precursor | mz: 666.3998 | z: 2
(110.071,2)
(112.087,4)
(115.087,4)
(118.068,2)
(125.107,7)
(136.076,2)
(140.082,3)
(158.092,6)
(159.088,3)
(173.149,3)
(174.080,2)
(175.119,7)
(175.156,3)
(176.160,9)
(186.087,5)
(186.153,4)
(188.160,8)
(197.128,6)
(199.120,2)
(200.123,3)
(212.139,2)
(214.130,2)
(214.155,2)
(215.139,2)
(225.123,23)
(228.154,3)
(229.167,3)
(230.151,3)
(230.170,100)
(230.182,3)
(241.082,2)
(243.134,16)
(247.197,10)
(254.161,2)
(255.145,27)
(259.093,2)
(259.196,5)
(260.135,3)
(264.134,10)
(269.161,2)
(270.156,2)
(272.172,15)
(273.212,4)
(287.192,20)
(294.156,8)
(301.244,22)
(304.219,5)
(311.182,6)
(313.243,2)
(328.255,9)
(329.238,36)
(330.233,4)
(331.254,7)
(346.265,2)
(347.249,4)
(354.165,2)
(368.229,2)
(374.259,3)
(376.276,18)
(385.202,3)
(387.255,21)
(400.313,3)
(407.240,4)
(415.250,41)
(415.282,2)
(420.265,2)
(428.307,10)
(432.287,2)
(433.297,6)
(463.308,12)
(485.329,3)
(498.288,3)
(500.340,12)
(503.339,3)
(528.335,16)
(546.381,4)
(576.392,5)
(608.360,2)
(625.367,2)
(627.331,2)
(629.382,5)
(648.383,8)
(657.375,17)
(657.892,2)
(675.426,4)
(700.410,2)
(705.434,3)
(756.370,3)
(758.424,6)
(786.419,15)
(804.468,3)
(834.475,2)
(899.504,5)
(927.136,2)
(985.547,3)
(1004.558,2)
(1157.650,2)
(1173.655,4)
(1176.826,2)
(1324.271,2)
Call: [+229.1629]-GQIEELGK[+229.1629] [very strong]
Molecular formula: C53[13C]8H104N12[15N]2O18; Monoisotopic mass: 1330.7862 Da; Mass error: -0.9 ppm; Explained intensity: 41%; Backbone bonds with an ion: 7 of 7; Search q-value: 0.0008; Protein's organism: Pisum sativum; Neutral mass: 1330.785 Da
What each peak is: whole tag = 230.170, a1 = 259.196, b1 = 287.192, y1 = 376.276, a2 = 387.255, b2 = 415.250, y2 = 433.297, a3 = 500.340, b3 = 528.335, y3 = 546.381, a4 = 629.382, b4 = 657.375, p-NH3++ = 657.892, y4 = 675.426, a5 = 758.424, b5 = 786.419, y5 = 804.468, b6 = 899.504

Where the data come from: The sample material stems from Lathyrus oleraceus subsp. oleraceus. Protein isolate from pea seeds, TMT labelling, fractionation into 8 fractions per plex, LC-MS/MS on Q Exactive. Conditions of this sample: material: seed protein isolate. enzyme=trypsin. Acquisition: HCD on Q Exactive.